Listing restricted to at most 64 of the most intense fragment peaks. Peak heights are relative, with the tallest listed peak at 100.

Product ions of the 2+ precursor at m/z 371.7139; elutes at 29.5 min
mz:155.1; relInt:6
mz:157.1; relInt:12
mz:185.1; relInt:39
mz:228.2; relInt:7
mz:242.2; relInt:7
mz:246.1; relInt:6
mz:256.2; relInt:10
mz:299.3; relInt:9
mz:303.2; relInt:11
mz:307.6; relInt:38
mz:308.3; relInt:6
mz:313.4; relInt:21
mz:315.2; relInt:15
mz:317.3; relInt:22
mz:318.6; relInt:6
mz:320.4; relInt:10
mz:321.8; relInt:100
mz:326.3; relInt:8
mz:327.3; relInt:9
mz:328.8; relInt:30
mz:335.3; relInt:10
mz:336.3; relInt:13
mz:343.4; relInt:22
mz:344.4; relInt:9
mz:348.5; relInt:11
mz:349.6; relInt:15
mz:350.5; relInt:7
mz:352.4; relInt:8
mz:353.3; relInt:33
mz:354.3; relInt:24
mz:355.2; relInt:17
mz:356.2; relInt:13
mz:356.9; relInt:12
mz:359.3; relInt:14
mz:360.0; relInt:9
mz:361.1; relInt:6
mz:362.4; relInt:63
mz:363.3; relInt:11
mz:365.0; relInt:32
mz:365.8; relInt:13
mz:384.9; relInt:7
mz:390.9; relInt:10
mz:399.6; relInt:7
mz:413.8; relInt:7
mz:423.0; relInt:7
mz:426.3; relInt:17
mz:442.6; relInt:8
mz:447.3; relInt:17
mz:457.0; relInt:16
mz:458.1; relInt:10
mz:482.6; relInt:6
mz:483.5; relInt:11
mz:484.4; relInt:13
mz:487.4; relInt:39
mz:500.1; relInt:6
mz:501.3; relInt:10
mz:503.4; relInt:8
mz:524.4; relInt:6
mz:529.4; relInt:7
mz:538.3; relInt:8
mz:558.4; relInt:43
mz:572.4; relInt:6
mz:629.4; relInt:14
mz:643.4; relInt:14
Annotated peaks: 155.1 -> y1 +K[+8.0142] | 343.4 -> y3 +TS | 307.6 -> y6++ +LSA | 326.3 -> y3-NH3 | 501.3 -> y5 or b5 | 362.4 -> prec-H2O++
Putative IDs:
* QLSATSK[+8.0142] (confidence 75%)
* another sequence or form (confidence 25%)
Observed mass: 741.413 Da

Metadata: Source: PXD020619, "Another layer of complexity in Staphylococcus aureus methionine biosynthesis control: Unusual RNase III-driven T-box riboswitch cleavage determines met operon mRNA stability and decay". The sample is from Staphylococcus aureus subsp. aureus str. Newman. Cleaved with trypsin. Fragmentation method: CID. Fragment masses are of low resolution, good to about 0.5 m/z.